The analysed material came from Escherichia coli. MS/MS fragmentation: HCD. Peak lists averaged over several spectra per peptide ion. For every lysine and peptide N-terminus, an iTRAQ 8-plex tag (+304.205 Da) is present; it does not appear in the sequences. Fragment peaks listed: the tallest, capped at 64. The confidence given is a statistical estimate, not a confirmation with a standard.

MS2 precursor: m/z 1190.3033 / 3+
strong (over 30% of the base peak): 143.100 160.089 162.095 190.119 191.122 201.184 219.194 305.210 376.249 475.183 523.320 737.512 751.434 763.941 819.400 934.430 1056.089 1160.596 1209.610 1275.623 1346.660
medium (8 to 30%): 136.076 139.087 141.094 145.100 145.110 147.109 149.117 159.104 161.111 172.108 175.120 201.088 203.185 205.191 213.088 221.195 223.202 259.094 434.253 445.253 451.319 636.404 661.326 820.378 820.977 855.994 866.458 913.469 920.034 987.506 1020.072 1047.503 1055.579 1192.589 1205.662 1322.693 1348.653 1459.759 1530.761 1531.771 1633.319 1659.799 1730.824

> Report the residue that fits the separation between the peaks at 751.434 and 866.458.
That is a gap of 115.024, so it matches aspartate (D) (residue mass 115.027).

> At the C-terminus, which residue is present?
Arginine, symbol R.

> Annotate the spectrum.
y3++	159.104
y1	175.120
whole tag	305.210
b1	376.249
y4	445.253
b2	523.320
b3	636.404
y6	661.326
b4	751.434
b8++	763.941
y8	819.400
b10++	855.994
b5	866.458
b11++	920.034
y9	934.430
b13++	1020.072
y10	1047.503
b14++	1055.579
b14++ isotope	1056.089
y11	1160.596
y12	1275.623
y13	1346.660
y14	1459.759
y15	1530.761
y15 isotope	1531.771
y16	1659.799
y17	1730.824

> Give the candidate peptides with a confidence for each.
  AFLN(+0.98)DKLDLAQAEAIADLIDASSEQAAR, probability 0.99

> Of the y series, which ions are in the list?
y1, y3, y4, y6, y8, y9, y10, y11, y12, y13, y14, y15, y16 and y17.